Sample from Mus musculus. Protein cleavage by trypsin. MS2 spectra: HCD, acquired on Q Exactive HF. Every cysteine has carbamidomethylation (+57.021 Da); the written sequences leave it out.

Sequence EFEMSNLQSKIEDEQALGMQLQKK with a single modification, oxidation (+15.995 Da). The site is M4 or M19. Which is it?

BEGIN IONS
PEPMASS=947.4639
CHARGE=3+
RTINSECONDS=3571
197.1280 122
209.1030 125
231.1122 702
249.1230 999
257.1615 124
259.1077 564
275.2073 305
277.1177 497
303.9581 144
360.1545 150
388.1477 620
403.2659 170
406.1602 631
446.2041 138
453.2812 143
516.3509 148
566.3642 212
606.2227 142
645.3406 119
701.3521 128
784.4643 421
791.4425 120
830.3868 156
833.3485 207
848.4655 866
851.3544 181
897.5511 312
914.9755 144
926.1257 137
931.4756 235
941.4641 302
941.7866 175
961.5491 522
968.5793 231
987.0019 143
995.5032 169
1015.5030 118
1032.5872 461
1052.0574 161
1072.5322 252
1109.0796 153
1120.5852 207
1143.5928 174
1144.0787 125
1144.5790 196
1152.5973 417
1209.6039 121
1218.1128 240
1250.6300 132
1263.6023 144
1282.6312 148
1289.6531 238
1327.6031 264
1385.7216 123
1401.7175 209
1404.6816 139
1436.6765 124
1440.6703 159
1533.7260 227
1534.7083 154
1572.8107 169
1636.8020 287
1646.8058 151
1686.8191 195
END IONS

The site is M19: EFEMSNLQSKIEDEQALGM[Oxidation]QLQKK. y7 at 848.4655, y8 at 961.5491 and y9 at 1032.5872 can be matched with the modification on M19, but not with it on M4.

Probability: 99%
Labelled peaks: a2 249.1230, b2-H2O 259.1077, y2 275.2073, b2 277.1177, b3-H2O 388.1477, y3 403.2659, b3 406.1602, int. MSNL 446.2041, y4 516.3509, b5-H2O 606.2227, y11^2+ 645.3406, y7-CH4SO 784.4643, y6 791.4425, b7-H2O 833.3485, y7 848.4655, b7 851.3544, y8-CH4SO 897.5511, p-CH4SO^3+ 926.1257, y16^2+ 931.4756, p-H2O^3+ 941.4641, p-NH3^3+ 941.7866, y8 961.5491, y17-NH3^2+ 987.0019, y9 1032.5872, y18^2+ 1052.0574, y19^2+ 1109.0796, y20-H2O^2+ 1143.5928, y20-NH3^2+ 1144.0787, y20-NH3^2+ isotope 1144.5790, y20^2+ 1152.5973, y21-NH3^2+ 1209.6039, y21^2+ 1218.1128, y22-CH4SO^2+ 1250.6300, y22^2+ 1282.6312, b12 1436.6765
Likely interfering peptide: AGKPVICATQM[Oxidation]LESMIK, charge 2, m/z 946.98; its peaks: b3 257.1615, b5 453.2812, b6 566.3642, y11 1327.6031, y14 1636.8020